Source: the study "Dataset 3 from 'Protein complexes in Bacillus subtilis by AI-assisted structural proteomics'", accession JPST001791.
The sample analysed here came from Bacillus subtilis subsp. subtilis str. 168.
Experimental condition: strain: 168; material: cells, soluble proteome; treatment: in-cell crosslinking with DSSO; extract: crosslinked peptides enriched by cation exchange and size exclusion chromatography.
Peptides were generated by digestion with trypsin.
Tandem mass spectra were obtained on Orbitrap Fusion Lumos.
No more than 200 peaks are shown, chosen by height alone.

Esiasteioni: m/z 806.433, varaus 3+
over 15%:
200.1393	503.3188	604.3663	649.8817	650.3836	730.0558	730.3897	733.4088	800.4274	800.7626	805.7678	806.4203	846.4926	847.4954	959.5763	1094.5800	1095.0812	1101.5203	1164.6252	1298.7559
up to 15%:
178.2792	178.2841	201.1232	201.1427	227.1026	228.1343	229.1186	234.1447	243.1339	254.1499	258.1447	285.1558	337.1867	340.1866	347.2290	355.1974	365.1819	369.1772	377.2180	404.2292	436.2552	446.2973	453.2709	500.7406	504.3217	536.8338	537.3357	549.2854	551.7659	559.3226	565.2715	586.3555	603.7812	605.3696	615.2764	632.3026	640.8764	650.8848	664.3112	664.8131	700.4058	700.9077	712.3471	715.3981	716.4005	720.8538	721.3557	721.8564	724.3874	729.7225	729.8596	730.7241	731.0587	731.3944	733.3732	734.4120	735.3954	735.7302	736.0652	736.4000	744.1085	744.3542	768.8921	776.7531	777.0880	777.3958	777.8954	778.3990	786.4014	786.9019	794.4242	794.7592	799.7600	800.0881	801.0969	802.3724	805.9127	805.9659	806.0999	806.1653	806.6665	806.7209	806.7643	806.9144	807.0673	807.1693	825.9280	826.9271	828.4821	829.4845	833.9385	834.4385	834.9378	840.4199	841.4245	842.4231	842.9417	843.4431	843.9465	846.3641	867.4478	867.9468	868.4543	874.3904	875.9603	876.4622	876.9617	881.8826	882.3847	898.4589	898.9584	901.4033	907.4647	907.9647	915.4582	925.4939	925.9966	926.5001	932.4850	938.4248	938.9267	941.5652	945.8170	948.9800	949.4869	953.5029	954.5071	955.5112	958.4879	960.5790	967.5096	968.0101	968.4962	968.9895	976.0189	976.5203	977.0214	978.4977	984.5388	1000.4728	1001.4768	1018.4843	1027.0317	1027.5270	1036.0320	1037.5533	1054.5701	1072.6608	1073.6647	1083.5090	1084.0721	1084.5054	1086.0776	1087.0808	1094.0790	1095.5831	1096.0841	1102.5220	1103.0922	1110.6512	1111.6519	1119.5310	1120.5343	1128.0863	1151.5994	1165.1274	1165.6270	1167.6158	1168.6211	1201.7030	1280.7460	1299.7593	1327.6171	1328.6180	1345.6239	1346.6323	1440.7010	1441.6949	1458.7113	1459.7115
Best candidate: LNGFAEGTEVTPELLLETGVISK (very high, 99%)
Modifications: none | Intensity explained: 42% | Protein: Large ribosomal subunit protein uL15 (rplO, P19946) | Order taken from the database: L1-N2, F4-E6, G7-V10, S22-K23
Fragment annotation: a2 at 200.1393, internal VT at 201.1232, a2 M+1 at 201.1427, internal PE at 227.1026, b2 at 228.1343, internal EV at 229.1186, y2 at 234.1447, internal EL at 243.1339, internal TGV at 258.1447, b3 at 285.1558, internal PEL at 340.1866, y3 at 347.2290, y4 at 446.2973, internal PELL at 453.2709, y5 at 503.3188, y5 M+1 at 504.3217, y10^2 at 536.8338, y10^2 M+1 at 537.3357, y6-H2O at 586.3555, y6 at 604.3663, y6 M+1 at 605.3696, b6-NH3 at 615.2764, b6 at 632.3026, y12-H2O^2 at 640.8764, y12^2 at 649.8817, y12^2 M+1 at 650.3836, y12^2 M+2 at 650.8848, y13^2 at 700.4058, y13^2 M+1 at 700.9077, y7-H2O at 715.3981, y7-H2O M+1 at 716.4005, y21^3 at 730.7241, y21^3 M+1 at 731.0587, y21^3 M+2 at 731.3944, y7 at 733.4088, y7 M+1 at 734.4120, precursor-H2O^3 at 800.4274, precursor-H2O^3 M+1 at 800.7626, precursor-H2O^3 M+2 at 801.0969, y8-H2O at 828.4821, y8-H2O M+1 at 829.4845, y8 at 846.4926, y8 M+1 at 847.4954, b9-H2O at 901.4033, y9-H2O at 941.5652, y9 at 959.5763, y9 M+1 at 960.5790, y19-H2O^2 at 984.5388, b10-H2O at 1000.4728, b10-H2O M+1 at 1001.4768, b10 at 1018.4843, y10 at 1072.6608, y10 M+1 at 1073.6647, b11-H2O at 1101.5203, b11-H2O M+1 at 1102.5220, b11 at 1119.5310, b11 M+1 at 1120.5343, y11 at 1201.7030, y12-H2O at 1280.7460, y12 at 1298.7559, y12 M+1 at 1299.7593, b13-H2O at 1327.6171, b13-H2O M+1 at 1328.6180, b13 at 1345.6239, b13 M+1 at 1346.6323, b14-H2O at 1440.7010, b14-H2O M+1 at 1441.6949, b14 at 1458.7113, b14 M+1 at 1459.7115